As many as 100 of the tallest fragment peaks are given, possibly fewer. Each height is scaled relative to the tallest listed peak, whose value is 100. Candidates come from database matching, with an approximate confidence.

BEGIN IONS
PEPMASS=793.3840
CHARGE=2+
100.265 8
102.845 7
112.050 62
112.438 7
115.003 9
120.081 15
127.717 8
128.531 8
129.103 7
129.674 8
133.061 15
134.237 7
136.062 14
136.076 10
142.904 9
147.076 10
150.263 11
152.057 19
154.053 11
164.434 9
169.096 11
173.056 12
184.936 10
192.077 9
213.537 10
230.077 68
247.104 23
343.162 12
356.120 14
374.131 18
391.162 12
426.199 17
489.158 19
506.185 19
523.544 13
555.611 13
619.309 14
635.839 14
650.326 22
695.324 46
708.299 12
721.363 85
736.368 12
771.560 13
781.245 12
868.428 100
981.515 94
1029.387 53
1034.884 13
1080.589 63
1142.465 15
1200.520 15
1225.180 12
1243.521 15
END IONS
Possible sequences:
#1 GNHLDIAFLVDGSNN (confidence 0.99)
Precursor mass error: +0.1 ppm | Matched intensity: 50% | Backbone bonds with an ion: 8 of 14 | Protein: Uncharacterized protein (A0A913YK56) | Residues: 9905-9919 | Taxon: Exaiptasia diaphana | Neutral mass: 1584.753 Da
Peak identities:
120.081  imm. F
133.061  y1
173.056  internal-DG
230.077  y2-NH3
247.104  y2
374.131  y4-NH3
391.162  y4
489.158  y5-NH3
506.185  y5
650.326  b6
721.363  b7
868.428  b8
981.515  b9
1080.589  b10

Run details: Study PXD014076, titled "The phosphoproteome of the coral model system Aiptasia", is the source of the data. The origin of the sample is Exaiptasia diaphana. Phosphoproteomics of the sea anemone Aiptasia comparing aposymbiotic (symbiont-free) and symbiotic anemones. Sample details: material: whole anemones; extract: TiO2 phosphopeptide enrichment after high pH fractionation. The digest was prepared with trypsin. Note that fragments of known charge are reported as if singly charged.